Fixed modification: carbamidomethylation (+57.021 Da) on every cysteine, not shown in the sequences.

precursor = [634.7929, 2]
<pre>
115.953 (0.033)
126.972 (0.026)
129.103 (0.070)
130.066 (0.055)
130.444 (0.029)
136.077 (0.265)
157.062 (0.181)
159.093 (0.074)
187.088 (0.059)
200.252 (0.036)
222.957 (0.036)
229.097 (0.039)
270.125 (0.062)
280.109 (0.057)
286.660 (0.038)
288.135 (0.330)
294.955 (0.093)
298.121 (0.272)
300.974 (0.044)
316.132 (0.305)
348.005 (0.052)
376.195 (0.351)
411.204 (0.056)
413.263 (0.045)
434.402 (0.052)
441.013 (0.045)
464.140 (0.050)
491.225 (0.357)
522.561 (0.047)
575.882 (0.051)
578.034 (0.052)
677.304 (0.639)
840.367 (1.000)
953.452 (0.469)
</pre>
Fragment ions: 376.195 is y3+ +SNR | 491.225 is y4+ +D | 677.304 is y5+ +W | 840.367 is y6+ +Y | 953.452 is y7+ +I | 316.132 is b2+ +EW | 298.121 is b2-H2O+ | 411.204 is b3-H2O+ | 288.135 is a2+ | 136.077 is Imm-Y | 159.093 is Imm-W
Sequence: EWIYWDSNR (secure)
Error: +7.1 ppm; Explained intensity: 77%; Bonds covered: 5 of 8; Protein match: PHD finger protein 20-like protein 1 (PHF20L1, A8MW92); Location: 56-64; Precursor neutral mass: 1267.571 Da; Stretches of unproven order: E1-W2, S7-R9

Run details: The sample is from Homo sapiens. For these spectra the fragmentation method was HCD.